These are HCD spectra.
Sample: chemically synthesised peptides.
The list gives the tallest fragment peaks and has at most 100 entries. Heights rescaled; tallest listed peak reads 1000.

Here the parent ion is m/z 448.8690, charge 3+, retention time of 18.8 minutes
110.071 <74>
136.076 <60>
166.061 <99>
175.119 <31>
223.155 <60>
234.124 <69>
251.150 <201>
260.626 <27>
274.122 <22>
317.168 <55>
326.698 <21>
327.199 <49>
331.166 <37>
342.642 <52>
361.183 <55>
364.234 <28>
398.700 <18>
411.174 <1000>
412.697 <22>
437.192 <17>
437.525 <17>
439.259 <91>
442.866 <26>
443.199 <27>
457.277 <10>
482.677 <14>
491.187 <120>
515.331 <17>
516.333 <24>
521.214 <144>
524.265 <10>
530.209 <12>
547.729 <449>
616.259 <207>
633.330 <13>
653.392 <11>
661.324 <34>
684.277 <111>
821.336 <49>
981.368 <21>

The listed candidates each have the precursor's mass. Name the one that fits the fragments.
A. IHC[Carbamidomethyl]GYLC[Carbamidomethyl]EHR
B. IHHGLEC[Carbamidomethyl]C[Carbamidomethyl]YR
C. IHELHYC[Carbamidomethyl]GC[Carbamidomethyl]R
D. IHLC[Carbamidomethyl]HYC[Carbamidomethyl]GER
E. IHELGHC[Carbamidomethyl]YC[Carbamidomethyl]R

Option D. A count of matched b and y ions gives 5 for A, 4 for B, 4 for C, 17 for D and 4 for E.

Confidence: 0.99
Fragment ions: 110.071 is imm(H); 136.076 is imm(Y); 175.119 is y1; 223.155 is a2; 251.150 is b2; 274.122 is internal LC[Carbamidomethyl]; 331.166 is b5++; 342.642 is y5++; 361.183 is y3; 364.234 is b3; 411.174 is y6++; 412.697 is b6++; 442.866 is p-H2O+++; 443.199 is p-H2O+++ 13C; 482.677 is y7-NH3++; 491.187 is y7++; 521.214 is y4; 524.265 is b4; 547.729 is y8++; 616.259 is y9++; 633.330 is a5; 661.324 is b5; 684.277 is y5; 821.336 is y6; 981.368 is y7